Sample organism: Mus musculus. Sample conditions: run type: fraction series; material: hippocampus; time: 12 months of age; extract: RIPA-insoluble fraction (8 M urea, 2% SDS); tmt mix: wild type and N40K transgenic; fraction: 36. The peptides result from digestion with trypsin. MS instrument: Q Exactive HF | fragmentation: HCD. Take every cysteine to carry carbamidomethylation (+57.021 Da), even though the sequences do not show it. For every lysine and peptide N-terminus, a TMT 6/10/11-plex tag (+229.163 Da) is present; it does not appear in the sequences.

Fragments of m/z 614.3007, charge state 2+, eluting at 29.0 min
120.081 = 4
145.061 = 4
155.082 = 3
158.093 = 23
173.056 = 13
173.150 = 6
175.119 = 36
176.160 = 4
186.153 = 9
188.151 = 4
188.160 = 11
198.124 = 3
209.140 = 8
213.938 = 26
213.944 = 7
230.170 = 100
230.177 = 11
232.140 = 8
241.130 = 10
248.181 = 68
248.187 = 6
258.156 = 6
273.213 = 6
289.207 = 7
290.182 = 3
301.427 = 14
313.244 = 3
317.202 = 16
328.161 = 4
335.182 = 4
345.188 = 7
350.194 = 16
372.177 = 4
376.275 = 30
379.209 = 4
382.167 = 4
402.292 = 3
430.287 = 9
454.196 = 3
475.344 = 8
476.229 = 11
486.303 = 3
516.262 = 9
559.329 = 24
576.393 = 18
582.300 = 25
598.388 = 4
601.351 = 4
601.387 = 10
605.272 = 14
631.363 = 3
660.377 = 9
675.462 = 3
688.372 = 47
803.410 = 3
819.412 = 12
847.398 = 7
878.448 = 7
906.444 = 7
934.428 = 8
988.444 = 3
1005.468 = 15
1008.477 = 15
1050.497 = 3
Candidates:
  SLEEMSM[Oxidation]R: secure
Formula: C46[13C]4H87N12[15N]O18S2; Calculated monoisotopic mass: 1226.5838 Da; Precursor mass error: +2.5 ppm; Matched intensity: 48%; Bond coverage: 7 of 7; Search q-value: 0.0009; Order not fixed by the main ion series: none
Fragment assignments: 158.093: y1-NH3+, 175.119: y1+, 230.170: whole tag, 258.156: y2-CH4SO+, 289.207: a1+, 317.202: b1+, 345.188: y3-CH4SO+, 372.177: internal LEE, 402.292: a2+, 430.287: b2+, 476.229: y4-CH4SO+, 559.329: b3+, 582.300: prec-CH4SO++, 605.272: y5-CH4SO+, 660.377: a4+, 688.372: b4+, 819.412: b5+, 847.398: y7-CH4SO+, 878.448: a6+, 906.444: b6+